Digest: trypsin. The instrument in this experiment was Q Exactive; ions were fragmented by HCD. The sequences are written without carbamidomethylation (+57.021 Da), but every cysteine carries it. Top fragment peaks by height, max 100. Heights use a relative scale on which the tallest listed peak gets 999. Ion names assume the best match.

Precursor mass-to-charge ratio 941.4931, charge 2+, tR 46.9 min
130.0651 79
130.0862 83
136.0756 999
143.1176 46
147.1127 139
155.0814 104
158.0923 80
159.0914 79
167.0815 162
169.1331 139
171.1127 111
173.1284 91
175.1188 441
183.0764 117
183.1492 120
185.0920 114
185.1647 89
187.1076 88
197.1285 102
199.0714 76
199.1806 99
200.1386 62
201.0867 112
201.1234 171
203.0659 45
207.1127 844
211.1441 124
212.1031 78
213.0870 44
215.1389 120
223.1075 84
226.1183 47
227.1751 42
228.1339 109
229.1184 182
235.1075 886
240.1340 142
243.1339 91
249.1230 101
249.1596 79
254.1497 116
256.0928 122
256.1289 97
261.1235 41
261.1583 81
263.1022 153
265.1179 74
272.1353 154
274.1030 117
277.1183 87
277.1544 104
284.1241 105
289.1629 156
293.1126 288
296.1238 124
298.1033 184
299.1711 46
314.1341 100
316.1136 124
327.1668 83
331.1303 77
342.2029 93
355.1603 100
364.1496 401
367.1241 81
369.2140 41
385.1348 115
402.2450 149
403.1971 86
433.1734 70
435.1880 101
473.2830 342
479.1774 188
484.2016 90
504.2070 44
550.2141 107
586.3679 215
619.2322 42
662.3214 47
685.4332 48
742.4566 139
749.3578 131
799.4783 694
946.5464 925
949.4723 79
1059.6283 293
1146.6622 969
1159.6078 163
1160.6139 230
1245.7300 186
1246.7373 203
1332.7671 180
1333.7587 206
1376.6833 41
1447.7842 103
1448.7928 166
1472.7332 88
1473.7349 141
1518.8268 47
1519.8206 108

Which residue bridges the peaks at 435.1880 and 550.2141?
The spacing of 115.0261 matches aspartate (D), whose residue mass is 115.0269.

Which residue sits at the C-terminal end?
R, that is, arginine.

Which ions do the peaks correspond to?
175.12 y1, 289.16 y2, 402.25 y3, 473.28 y4, 586.37 y5, 685.43 y6, 742.46 y7, 799.48 y8, 946.55 y9, 1059.63 y10, 1146.66 y11, 1245.73 y12, 1332.77 y13, 1447.78 y14, 1518.83 y15, 235.11 b2, 364.15 b3, 435.19 b4, 550.21 b5, 158.09 y1-NH3, 272.14 y2-NH3, 619.23 b6-H2O, 207.11 a2, 173.13 internal-SI-CO, 183.08 internal-EA-H2O, 187.11 internal-SV, 200.14 internal-LN-CO, 201.09 internal-EA, 201.12 internal-SI, 203.07 internal-DS, 228.13 internal-LN, 256.09 internal-ADS-H2O, 261.16 internal-IF, 265.12 internal-YE-CO, 274.10 internal-ADS, 293.11 internal-YE, 298.10 internal-EAD-H2O, 299.17 internal-ALN, 316.11 internal-EAD, 479.18 internal-YEAD, 136.08 immonium Y, 1246.74 y12 isotope, 1448.79 y14 isotope

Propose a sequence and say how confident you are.
- AYEADSVSIFGGVIALNR: 99%

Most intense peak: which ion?
Ion: immonium Y. m/z: 136.0756. Corresponds to the immonium ion of tyrosine.

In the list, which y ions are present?
y1, y2, y3, y4, y5, y6, y7, y8, y9, y10, y11, y12, y13, y14 and y15.

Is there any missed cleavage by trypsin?
It has none.

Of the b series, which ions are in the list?
b2, b3, b4 and b5.